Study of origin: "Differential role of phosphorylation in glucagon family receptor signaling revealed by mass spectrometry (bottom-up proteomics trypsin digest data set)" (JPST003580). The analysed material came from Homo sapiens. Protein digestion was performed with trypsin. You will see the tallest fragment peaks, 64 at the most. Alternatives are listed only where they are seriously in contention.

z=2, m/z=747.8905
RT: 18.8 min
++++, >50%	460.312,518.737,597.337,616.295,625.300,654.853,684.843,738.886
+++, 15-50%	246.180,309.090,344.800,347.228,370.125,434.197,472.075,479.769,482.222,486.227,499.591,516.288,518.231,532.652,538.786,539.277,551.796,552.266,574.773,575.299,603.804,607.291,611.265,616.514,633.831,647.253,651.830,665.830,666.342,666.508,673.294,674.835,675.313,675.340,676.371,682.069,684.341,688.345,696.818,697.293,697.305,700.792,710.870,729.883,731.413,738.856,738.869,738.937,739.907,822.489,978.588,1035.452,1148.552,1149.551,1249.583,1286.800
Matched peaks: 246.180 (y2), 347.228 (y3), 460.312 (y4), 518.231 (b9^2), 574.773 (b10^2), 597.337 (y11^2), 616.295 (b11-H2O^2), 625.300 (b11^2), 654.853 (y12^2), 665.830 (b12-H2O^2), 673.294 (b5), 674.835 (b12^2), 675.340 (b12^2 isotope), 738.886 (parent-H2O^2), 822.489 (y8), 978.588 (y9), 1035.452 (b9), 1148.552 (b10), 1249.583 (b11)
Likeliest peptide: (cam)-EDSQRPGAHLTVK
Match confidence: 0.75
Next best: E(cam)DSQRPGAHLTVK, probability 0.15
Too few site-determining ions to place the modification firmly.
Observed mass: 1493.766 Da